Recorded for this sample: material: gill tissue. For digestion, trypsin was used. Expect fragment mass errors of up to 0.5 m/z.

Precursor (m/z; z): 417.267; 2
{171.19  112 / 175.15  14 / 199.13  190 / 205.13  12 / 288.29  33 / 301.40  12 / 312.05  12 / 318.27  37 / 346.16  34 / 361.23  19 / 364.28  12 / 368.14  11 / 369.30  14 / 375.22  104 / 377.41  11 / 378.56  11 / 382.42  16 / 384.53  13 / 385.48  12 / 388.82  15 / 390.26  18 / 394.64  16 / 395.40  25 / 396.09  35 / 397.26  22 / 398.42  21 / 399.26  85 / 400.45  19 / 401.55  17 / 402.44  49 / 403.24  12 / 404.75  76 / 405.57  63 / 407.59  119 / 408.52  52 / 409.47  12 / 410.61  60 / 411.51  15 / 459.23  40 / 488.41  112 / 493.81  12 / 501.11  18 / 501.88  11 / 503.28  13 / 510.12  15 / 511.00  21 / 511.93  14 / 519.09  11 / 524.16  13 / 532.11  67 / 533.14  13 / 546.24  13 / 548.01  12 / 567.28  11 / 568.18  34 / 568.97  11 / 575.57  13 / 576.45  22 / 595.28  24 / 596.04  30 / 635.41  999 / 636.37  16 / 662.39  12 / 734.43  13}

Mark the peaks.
[(288.29, "y(2)"), (375.22, "y(3)"), (488.41, "y(4)"), (635.41, "y(5)"), (199.13, "b(2)"), (346.16, "b(3)"), (459.23, "b(4)"), (171.19, "a(2)"), (636.37, "y(5) M+1")]

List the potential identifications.
VVFISIR, secure

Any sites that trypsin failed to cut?
It has none.

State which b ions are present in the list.
b2, b3 and b4.

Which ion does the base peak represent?
It is y(5) at m/z 635.41: the last 5 residues (FISIR), charge 1+.